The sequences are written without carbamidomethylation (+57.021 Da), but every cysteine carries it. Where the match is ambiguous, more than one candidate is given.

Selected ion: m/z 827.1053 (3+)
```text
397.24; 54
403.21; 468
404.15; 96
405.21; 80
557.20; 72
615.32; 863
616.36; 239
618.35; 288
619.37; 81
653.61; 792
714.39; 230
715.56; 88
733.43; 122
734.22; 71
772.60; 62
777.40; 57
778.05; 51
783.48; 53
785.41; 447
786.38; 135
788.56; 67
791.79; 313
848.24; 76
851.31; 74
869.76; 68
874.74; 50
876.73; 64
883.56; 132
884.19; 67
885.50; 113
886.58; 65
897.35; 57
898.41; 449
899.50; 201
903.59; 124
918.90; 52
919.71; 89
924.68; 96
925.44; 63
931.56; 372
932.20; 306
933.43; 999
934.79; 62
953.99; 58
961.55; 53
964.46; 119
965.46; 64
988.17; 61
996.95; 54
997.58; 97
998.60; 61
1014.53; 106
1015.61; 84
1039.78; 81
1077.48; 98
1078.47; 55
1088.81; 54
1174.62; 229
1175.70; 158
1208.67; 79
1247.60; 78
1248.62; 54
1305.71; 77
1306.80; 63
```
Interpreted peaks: 403.21 is y3 +VRE, 615.32 is y5 +PD, 714.39 is y6 +V, 785.41 is y7 +A, 898.41 is y8 +I, 997.58 is y9 +V, 1208.67 is y11 +PN, 1305.71 is y12 +P, 653.61 is y12^2+, 931.56 is y17^2+, 988.17 is y18^2+ +L, 618.35 is b5, 885.50 is b8 +PGI, 1014.53 is b9 +E, 1174.62 is b10 +C, 791.79 is b14^2+, 883.56 is b16^2+ +IA, 933.43 is b17^2+ +V, 1088.81 is b20^2+ +PDV, 404.15 is y3 iso1, 616.36 is y5 iso1, 619.37 is b5 iso1, 715.56 is y6 iso1, 786.38 is y7 iso1, 886.58 is b8 iso1, 899.50 is y8 iso1, 998.60 is y9 iso1, 1015.61 is b9 iso1, 1175.70 is b10 iso1, 1306.80 is y12 iso1
Candidates, best first: {"NVKYLPGIECPPNVIAVPDVRE": "confident"}
PTMs: only the fixed ones | Precursor mass error: -0.0 ppm | Cleavages seen: 13 of 21 | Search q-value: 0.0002 | Source protein: Glycerol-3-phosphate dehydrogenase [NAD(+)] 1 (gpd1, P21696) | Organism: Schizosaccharomyces pombe | Residues the ladder does not order: N1-Y4, P6-I8, P12-N13, P18-D19, R21-E22

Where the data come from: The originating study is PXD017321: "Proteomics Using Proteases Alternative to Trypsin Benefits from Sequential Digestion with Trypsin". Sample from Schizosaccharomyces pombe OY26. Recorded for this sample: strain: oy26; material: whole cell lysate; extract: in-gel digest with GluC. Enzyme used for proteolysis: Glu-C. Setup: LTQ Orbitrap Elite, CID. Fragment tolerance: 0.5 m/z.